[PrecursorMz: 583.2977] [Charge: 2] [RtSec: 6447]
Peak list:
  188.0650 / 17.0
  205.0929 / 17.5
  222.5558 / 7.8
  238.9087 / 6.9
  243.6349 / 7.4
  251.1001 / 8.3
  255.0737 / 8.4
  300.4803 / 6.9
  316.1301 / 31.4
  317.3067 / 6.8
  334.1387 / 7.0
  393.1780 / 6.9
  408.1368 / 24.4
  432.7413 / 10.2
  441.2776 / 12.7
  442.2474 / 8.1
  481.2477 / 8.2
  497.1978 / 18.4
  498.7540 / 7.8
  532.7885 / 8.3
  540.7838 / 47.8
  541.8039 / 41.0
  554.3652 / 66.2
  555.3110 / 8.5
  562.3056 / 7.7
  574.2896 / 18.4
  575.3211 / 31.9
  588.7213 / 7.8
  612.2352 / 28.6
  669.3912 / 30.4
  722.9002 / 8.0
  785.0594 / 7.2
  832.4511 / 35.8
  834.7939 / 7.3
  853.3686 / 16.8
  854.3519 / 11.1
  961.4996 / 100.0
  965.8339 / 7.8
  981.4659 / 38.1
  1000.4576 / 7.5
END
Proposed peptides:
#1 AIKQLDYEW: 0.99
Monoisotopic mass: 1164.5815 Da
Error: -0.6 ppm
Matched intensity: 58%
Backbone bonds with an ion: 7 of 8
Measured neutral mass: 1164.581 Da
Explained peaks: b8 961.4996; b5 554.3652; y7 981.4659; b7 832.4511; y2-H2O 316.1301; b6 669.3912; y4 612.2352; int DYE 408.1368; y3 497.1978; p-H2O++ 574.2896; y6 853.3686; b4 441.2776; b8++ 481.2477; y2 334.1387

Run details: Source organism: Homo sapiens. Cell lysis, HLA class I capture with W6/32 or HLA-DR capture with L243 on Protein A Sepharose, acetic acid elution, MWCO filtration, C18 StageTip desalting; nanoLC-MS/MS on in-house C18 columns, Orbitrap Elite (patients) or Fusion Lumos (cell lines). The sample: material: peripheral blood mononuclear cells; clinical group: acute myeloid leukemia; extract: HLA-bound peptides (immunoprecipitation). No protease step here; the peptides were measured undigested. For these spectra the fragmentation method was CID.